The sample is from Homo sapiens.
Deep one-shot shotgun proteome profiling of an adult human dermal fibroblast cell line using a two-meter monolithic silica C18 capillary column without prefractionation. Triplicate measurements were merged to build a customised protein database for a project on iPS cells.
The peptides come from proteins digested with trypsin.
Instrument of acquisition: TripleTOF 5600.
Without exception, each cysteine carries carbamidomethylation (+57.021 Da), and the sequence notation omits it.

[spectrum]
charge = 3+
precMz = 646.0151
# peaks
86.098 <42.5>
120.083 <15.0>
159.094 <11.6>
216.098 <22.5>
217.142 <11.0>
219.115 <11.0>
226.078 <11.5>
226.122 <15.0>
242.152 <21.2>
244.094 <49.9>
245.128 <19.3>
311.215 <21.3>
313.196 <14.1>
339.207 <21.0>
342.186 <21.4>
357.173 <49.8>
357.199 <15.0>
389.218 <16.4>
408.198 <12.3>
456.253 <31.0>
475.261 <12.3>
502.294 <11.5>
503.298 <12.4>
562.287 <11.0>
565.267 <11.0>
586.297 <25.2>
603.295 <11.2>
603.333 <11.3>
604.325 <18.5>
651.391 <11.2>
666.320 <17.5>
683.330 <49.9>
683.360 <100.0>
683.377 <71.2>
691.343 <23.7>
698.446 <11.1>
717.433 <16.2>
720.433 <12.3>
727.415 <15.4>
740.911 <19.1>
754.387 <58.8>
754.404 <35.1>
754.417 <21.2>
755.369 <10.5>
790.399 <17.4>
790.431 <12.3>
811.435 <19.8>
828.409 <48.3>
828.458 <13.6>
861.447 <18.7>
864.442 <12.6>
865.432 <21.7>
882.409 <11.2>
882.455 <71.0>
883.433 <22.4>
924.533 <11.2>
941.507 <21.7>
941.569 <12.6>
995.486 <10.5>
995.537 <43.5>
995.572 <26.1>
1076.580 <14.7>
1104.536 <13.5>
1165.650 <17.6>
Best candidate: NEIVFPAGILQAPFYTR - good
Elemental formula: C92H138N22O24 | Calculated monoisotopic mass: 1935.0254 Da | Matched intensity: 55% | Cleavages seen: 10 of 16 | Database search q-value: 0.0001 | Protein match: Endothelin-converting enzyme 1 (ECE1, P42892) | Location: 574-590 | Precursor neutral mass: 1935.023 Da | Order not shown by the fragments: N1-E2, F5-A7, F14-R17
Annotated peaks: L/I immonium 86.098, F immonium 120.083, a2 216.098, b2-H2O 226.078, LQ internal 242.152, b2 244.094, FP internal 245.128, y5^2+ 342.186, b3 357.173, b4 456.253, y4 586.297, y5-NH3 666.320, b6-NH3 683.330, y5 683.360, y13^2+ 740.911, y6 754.387, y14^2+ 790.431, b8 828.409, y7-H2O 864.442, y7-NH3 865.432, y7 882.455, b9 941.507, y8 995.537, y10 1165.650